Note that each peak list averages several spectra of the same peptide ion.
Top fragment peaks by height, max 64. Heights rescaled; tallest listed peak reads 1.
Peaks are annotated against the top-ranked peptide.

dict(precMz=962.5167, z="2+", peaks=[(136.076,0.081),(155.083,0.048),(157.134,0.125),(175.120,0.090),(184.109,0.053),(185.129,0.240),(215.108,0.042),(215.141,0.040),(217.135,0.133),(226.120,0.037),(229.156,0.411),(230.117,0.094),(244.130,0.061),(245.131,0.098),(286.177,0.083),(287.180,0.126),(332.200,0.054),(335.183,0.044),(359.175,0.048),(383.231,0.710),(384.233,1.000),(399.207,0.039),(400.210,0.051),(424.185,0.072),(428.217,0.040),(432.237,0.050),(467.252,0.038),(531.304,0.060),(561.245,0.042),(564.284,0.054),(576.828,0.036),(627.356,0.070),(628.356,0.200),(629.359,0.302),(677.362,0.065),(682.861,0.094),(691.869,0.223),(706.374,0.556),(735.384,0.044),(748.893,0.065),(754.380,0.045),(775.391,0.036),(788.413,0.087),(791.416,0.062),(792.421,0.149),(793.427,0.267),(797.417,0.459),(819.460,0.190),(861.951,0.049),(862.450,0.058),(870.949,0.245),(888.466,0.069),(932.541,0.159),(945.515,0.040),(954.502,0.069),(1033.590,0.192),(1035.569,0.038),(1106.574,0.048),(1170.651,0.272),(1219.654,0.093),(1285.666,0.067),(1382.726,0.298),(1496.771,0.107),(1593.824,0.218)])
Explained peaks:
175.120 → y1
576.828 → y10-H2O^2
706.374 → y6
819.460 → y7
932.541 → y8
1033.590 → y9
1170.651 → y10
Putative IDs:
1) AVFPNPQHTLLPGMFVR, high
Formula: C90H138N24O21S
Organism: Escherichia coli

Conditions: The sample under study is from Escherichia coli. Tandem mass spectra were obtained by HCD.